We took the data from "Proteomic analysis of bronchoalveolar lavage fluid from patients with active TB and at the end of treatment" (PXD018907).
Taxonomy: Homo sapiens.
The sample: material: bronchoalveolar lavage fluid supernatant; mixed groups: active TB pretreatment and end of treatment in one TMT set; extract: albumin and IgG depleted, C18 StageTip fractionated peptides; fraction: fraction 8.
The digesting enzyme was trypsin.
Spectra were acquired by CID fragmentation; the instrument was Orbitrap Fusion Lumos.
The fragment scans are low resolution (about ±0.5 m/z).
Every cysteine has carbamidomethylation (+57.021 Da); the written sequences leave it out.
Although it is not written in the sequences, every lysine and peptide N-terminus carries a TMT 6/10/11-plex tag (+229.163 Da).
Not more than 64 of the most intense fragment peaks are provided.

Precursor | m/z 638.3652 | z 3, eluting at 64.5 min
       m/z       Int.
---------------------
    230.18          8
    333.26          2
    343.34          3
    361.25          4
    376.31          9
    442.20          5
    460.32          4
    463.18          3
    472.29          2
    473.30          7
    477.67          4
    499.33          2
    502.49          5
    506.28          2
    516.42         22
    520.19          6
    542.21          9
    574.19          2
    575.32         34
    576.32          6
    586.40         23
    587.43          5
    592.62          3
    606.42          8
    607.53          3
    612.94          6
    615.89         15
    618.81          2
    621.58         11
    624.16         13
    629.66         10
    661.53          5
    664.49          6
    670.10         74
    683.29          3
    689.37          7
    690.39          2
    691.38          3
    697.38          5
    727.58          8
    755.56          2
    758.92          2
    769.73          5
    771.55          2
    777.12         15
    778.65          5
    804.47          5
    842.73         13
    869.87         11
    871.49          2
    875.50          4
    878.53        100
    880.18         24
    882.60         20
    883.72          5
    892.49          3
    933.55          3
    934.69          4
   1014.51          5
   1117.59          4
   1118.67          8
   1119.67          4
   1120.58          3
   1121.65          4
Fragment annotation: 333.26 = a(1), 361.25 = b(1), 376.31 = y(1), 460.32 = b(2), 516.42 = b(6)(2+), 575.32 = b(3), 576.32 = b(3)+i, 586.40 = y(3), 587.43 = y(3)+i, 612.94 = y(8)(2+), 664.49 = b(9)(2+), 670.10 = y(9)(2+), 689.37 = b(4), 690.39 = b(4)+i, 727.58 = y(10)(2+), 777.12 = y(11)(2+), 875.50 = b(5), 882.60 = y(6), 883.72 = y(6)+i, 1014.51 = b(6)-NH3
Peptide call: MVDNWRPAQPLK
P(correct): 0.99
Calculated monoisotopic mass: 1912.0759 Da
Explained intensity: 43%
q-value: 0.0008
Protein: Carbonic anhydrase 2 (CA2, P00918)
Taxon: Homo sapiens
Neutral mass: 1912.074 Da
Termini: one end was not made by the enzyme
Order not shown by the fragments: P7-Q9, P10-L11